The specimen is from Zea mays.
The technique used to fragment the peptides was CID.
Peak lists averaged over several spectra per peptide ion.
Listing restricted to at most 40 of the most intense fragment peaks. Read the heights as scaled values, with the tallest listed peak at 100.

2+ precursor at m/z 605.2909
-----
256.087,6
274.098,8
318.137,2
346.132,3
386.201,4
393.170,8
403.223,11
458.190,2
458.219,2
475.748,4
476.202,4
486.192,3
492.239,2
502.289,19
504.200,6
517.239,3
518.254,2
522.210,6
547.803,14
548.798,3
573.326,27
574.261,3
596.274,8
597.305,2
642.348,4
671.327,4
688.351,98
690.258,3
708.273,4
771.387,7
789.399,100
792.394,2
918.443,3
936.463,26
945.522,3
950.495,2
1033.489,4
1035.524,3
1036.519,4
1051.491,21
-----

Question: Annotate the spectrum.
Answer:
m/z 403.223: y3+
m/z 502.289: y4+
m/z 573.326: y5+
m/z 688.351: y6+
m/z 789.399: y7+
m/z 936.463: y8+
m/z 1051.491: y9+
m/z 274.098: b3+
m/z 522.210: b5+
m/z 708.273: b7+
m/z 386.201: y3-NH3+
m/z 671.327: y6-NH3+
m/z 771.387: y7-H2O+
m/z 918.443: y8-H2O+
m/z 1033.489: y9-H2O+
m/z 517.239: y9-H2O++
m/z 256.087: b3-H2O+
m/z 504.200: b5-H2O+
m/z 690.258: b7-H2O+
m/z 596.274: p-H2O++

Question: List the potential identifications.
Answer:
* GTDFTN(+0.98)AVIDR | very strong

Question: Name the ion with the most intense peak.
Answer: The ion y7+ accounts for m/z 789.399: the last 7 residues (TNAVIDR), charge 1+.

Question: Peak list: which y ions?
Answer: y3, y4, y5, y6, y7, y8 and y9.